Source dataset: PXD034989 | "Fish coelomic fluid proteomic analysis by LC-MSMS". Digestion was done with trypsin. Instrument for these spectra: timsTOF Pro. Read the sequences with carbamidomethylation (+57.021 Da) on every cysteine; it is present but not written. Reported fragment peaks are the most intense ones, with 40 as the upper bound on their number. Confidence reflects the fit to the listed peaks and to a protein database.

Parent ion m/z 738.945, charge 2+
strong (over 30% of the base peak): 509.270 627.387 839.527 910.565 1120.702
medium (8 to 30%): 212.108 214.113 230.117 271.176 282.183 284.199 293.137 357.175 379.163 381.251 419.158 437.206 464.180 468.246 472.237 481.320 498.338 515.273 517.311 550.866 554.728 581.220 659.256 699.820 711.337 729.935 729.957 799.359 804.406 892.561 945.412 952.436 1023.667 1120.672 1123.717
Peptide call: QEVPLAVLEPIIR
Match probability: 99%
Chemical formula: C68H117N17O19; Theoretical neutral mass: 1475.8712 Da; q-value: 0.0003; Measured neutral mass: 1475.875 Da; Residues whose order the peaks leave open: Q1-V3, V7-L8, P10-R13
Fragment ions: 498.338 -> y(4) | 627.387 -> y(5) | 839.527 -> y(7) | 910.565 -> y(8) | 1023.667 -> y(9) | 1120.702 -> y(10) | 357.175 -> b(3) | 271.176 -> y(2)-NH3 | 892.561 -> y(8)-H2O | 437.206 -> b(4)-NH3 | 230.117 -> a(2) | 729.935 -> parent-H2O 2+ | 381.251 -> VPLA internal